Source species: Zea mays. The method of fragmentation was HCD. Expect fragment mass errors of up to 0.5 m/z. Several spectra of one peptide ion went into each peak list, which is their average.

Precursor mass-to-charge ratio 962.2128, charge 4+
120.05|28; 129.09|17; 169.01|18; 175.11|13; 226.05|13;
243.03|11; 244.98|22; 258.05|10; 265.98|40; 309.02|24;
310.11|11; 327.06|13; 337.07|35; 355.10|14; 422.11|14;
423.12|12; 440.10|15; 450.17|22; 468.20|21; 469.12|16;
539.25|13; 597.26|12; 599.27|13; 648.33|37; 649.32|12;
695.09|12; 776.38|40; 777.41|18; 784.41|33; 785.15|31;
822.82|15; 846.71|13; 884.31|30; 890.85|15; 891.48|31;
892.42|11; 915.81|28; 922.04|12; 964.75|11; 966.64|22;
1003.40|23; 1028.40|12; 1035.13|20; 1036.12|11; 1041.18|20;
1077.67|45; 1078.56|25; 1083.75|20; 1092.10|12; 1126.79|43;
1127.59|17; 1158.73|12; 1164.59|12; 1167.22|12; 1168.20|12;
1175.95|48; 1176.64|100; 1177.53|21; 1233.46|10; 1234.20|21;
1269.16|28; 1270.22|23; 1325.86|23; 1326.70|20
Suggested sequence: EGPALEQ[Deamidated]LDELLADPANHGAFDFAFVDADKPNYVR (confidence 98%)
Matched intensity: 61%; Order taken from the database: E1-A4, D9-E10, P15-A16, G19-F25, D27-A28, P31-V34
Explained peaks: 120.05 -> imm(F), 175.11 -> y1, 337.07 -> b4-H2O, 355.10 -> b4, 450.17 -> b5-H2O, 468.20 -> b5, 539.25 -> y9^2+, 597.26 -> b6, 648.33 -> y5, 649.32 -> y5 isotope, 776.38 -> y6, 777.41 -> y6 isotope, 784.41 -> y21^3+, 822.82 -> y22^3+, 846.71 -> y23^3+, 884.31 -> y24^3+, 891.48 -> y7, 892.42 -> y7 isotope, 922.04 -> y25^3+, 966.64 -> y17^2+, 1003.40 -> y27^3+, 1035.13 -> y18^2+, 1041.18 -> y28^3+, 1077.67 -> y9, 1078.56 -> y9 isotope, 1092.10 -> y19^2+, 1164.59 -> y31^3+, 1167.22 -> y21-H2O^2+, 1175.95 -> y21^2+, 1176.64 -> y10, 1177.53 -> y10 isotope, 1233.46 -> y22^2+, 1269.16 -> y23^2+, 1325.86 -> y24^2+